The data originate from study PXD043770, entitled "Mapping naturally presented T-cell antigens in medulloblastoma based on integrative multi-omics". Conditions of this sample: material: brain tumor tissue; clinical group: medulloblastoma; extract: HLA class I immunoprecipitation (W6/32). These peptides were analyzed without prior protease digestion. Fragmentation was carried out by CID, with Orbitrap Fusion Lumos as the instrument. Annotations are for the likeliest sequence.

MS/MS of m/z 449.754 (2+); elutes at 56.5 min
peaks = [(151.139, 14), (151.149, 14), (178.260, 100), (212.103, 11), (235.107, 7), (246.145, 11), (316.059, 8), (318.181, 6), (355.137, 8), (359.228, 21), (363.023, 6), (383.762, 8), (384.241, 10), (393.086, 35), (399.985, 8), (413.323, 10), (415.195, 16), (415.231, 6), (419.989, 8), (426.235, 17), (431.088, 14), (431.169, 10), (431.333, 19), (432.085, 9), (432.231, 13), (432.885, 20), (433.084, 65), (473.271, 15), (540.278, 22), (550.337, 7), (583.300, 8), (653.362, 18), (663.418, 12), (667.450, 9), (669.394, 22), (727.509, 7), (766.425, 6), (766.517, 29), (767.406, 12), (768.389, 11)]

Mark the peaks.
246.145 -> y_2 +NI | 359.228 -> y_3 +L | 473.271 -> y_4 +N | 669.394 -> y_6 +PV | 426.235 -> b_5 | 540.278 -> b_6 +N | 653.362 -> b_7 +L | 767.406 -> b_8 +N | 212.103 -> b_3-H2O

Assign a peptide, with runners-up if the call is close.
  GTAPVNLNI	99%

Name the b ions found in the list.
b5, b6, b7 and b8.

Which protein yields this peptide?
Pre-mRNA 3'-end-processing factor FIP1 (FIP1L1, Q6UN15), residues 114 to 122.